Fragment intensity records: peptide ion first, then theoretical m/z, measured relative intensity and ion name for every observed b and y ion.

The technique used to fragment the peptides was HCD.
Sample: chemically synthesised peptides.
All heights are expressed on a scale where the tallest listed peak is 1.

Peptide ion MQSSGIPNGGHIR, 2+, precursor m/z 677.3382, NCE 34
{175.119, 0.14} = y1
{260.106, 0.15} = b2
{288.203, 0.06} = y2
{347.138, 0.07} = b3
{375.704, 0.06} = y7++
{539.305, 0.06} = y5
{750.401, 1.00} = y7
{920.506, 0.12} = y9
{1007.538, 0.15} = y10
{1094.570, 0.41} = y11

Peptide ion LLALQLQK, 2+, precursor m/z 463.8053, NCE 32
{147.113, 0.20} = y1
{227.175, 0.46} = b2
{275.171, 0.13} = y2
{298.213, 0.09} = b3
{350.721, 0.02} = y6++
{388.255, 0.19} = y3
{407.263, 0.04} = y7++
{411.297, 0.01} = b4
{516.314, 0.08} = y4
{629.398, 0.22} = y5
{700.435, 1.00} = y6
{813.519, 0.19} = y7

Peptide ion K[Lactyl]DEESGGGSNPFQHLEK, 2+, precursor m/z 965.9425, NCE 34
{147.113, 0.17} = y1
{276.155, 0.13} = y2
{316.150, 1.00} = b2
{389.239, 0.21} = y3
{445.193, 0.70} = b3
{526.298, 0.61} = y4
{574.235, 0.15} = b4
{654.357, 0.13} = y5
{661.268, 0.08} = b5
{801.425, 0.10} = y6
{898.478, 0.69} = y7
{1012.521, 0.12} = y8
{1099.553, 0.09} = y9
{1156.575, 0.13} = y10
{1213.596, 0.14} = y11
{1270.617, 0.30} = y12
{1357.650, 0.41} = y13
{1486.692, 0.13} = y14
{1615.735, 0.09} = y15

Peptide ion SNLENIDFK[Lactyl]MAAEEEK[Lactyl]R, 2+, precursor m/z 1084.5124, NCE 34
{175.119, 0.78} = y1
{202.082, 0.99} = b2
{315.166, 0.48} = b3
{375.235, 0.48} = y2
{444.209, 0.18} = b4
{504.278, 0.21} = y3
{558.252, 0.11} = b5
{633.320, 0.39} = y4
{671.336, 0.18} = b6
{762.363, 0.17} = y5
{833.400, 0.57} = y6
{904.437, 0.64} = y7
{1035.478, 1.00} = y8
{1235.594, 0.60} = y9
{1382.662, 0.71} = y10
{1497.689, 0.97} = y11
{1610.773, 0.22} = y12
{1724.816, 0.29} = y13

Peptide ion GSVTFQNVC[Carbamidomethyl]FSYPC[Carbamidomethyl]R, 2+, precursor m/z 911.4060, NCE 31
{145.061, 0.05} = b2
{175.119, 1.00} = y1
{244.129, 0.13} = b3
{345.177, 0.24} = b4
{432.202, 0.96} = y3
{492.245, 0.29} = b5
{595.266, 0.26} = y4
{682.298, 0.25} = y5
{734.347, 0.07} = b7
{829.366, 0.30} = y6
{839.379, 0.12} = y13++
{989.397, 0.47} = y7
{1088.465, 0.05} = y8
{1202.508, 0.17} = y9
{1227.546, 0.03} = b11
{1330.567, 0.16} = y10
{1390.610, 0.03} = b12
{1477.635, 0.13} = y11

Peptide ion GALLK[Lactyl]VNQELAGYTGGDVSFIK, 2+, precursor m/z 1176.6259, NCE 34
{129.066, 0.06} = b2
{147.113, 0.23} = y1
{242.150, 1.00} = b3
{260.197, 0.22} = y2
{355.234, 0.52} = b4
{407.265, 0.21} = y3
{494.297, 0.49} = y4
{555.350, 0.40} = b5
{593.366, 0.49} = y5
{654.419, 0.17} = b6
{765.414, 0.17} = y7
{822.436, 0.33} = y8
{923.483, 0.43} = y9
{1086.547, 0.20} = y10
{1143.568, 0.73} = y11
{1214.605, 0.55} = y12
{1327.689, 0.41} = y13
{1456.732, 0.19} = y14
{1644.859, 0.16} = b16
{1698.833, 0.31} = y16
{1797.902, 0.16} = y17